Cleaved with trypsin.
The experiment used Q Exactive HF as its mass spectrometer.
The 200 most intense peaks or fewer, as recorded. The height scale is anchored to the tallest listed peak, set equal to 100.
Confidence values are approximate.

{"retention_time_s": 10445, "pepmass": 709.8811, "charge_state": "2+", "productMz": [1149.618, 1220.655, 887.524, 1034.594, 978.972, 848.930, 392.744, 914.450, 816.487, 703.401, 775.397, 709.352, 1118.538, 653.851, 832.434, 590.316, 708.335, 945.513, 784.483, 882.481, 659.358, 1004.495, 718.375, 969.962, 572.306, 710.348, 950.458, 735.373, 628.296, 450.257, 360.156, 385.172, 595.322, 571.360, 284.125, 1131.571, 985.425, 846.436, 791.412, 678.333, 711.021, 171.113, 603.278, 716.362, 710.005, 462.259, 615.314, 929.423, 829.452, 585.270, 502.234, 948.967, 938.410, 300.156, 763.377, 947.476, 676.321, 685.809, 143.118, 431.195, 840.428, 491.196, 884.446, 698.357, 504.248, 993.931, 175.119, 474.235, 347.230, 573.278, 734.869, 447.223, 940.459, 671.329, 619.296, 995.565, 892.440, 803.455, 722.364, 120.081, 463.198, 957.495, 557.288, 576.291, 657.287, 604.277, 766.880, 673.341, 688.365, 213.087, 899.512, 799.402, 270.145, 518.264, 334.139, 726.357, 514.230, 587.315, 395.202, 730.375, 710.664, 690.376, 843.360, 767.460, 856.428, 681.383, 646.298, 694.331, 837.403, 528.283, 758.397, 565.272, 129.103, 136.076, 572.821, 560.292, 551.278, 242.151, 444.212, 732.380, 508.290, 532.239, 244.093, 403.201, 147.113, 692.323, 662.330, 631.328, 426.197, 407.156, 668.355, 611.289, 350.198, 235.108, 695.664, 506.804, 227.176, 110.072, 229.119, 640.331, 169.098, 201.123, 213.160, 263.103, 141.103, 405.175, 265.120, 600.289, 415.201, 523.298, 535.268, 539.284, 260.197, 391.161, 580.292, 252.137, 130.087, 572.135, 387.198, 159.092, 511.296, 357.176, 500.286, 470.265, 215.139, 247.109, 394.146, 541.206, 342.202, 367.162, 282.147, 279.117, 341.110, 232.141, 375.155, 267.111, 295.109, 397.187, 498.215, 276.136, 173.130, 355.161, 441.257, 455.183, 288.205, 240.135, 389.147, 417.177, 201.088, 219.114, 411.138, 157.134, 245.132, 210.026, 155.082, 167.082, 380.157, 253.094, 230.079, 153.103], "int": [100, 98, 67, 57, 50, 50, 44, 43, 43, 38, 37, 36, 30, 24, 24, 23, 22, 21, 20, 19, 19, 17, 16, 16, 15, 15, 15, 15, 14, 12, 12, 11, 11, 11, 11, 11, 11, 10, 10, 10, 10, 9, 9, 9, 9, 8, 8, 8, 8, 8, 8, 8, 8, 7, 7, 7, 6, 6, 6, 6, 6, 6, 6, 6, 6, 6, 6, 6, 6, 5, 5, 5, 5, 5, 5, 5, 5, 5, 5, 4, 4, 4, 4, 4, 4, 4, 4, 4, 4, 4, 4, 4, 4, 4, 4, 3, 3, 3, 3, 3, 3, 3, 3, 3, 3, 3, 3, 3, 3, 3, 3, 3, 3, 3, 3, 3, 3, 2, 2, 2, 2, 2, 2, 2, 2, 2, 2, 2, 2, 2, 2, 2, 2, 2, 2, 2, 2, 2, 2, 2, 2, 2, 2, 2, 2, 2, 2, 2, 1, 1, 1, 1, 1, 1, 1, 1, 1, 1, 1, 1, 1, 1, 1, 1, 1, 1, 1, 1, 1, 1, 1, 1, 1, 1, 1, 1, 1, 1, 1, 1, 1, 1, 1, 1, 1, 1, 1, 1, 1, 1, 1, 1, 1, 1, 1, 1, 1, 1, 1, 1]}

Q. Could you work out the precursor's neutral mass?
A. Neutral mass: 1417.748 Da; formula: (m/z − 1.00728) × 2.

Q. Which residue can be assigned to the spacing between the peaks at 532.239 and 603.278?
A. Gap of 71.039 observed, consistent with residue mass 71.037 for alanine (A).

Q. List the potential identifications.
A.
  TPADFALIQDSLK	almost certain

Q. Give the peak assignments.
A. 1149.618 -> y10, 1220.655 -> y11, 887.524 -> y8, 1034.594 -> y9, 816.487 -> y7, 703.401 -> y6, 590.316 -> y5, 659.358 -> y12++, 572.306 -> y5-H2O, 385.172 -> b4, 284.125 -> internal PAD, 171.113 -> a2, 603.278 -> b6, 716.362 -> b7, 462.259 -> y4, 615.314 -> internal PADFAL, 829.452 -> b8, 585.270 -> b6-H2O, 502.234 -> internal PADFA, 431.195 -> internal PADF, 698.357 -> b7-H2O, 504.248 -> a5, 347.230 -> y3, 447.223 -> internal DFAL, 120.081 -> imm. F, 957.495 -> b9, 604.277 -> b6 M+1, 688.365 -> a7, 270.145 -> b3, 334.139 -> internal ADF, 514.230 -> b5-H2O, 129.103 -> y1-H2O, 242.151 -> a3, 444.212 -> internal IQDS, 532.239 -> b5, 244.093 -> internal QD, 147.113 -> y1, 235.108 -> internal DF-CO, 227.176 -> internal LI, 169.098 -> internal PA, 201.123 -> internal SL, 263.103 -> internal DF, 141.103 -> internal PA-CO, 405.175 -> internal ADFA, 260.197 -> y2, 252.137 -> b3-H2O, 130.087 -> y1-NH3, 357.176 -> a4, 470.265 -> internal LIQD, 367.162 -> b4-H2O, 173.130 -> internal SL-CO, 219.114 -> internal FA

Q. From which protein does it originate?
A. cGMP-dependent protein kinase (PKG, Q8MMZ7, Toxoplasma gondii), residues 173 to 185 (shared; other genes: 1).

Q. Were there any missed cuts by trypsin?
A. None present.

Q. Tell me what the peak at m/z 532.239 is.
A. The peak at m/z 532.239 comes from b5, that is, the first 5 residues (TPADF), charge 1+.

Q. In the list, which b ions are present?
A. b3, b4, b5, b6, b7, b8 and b9.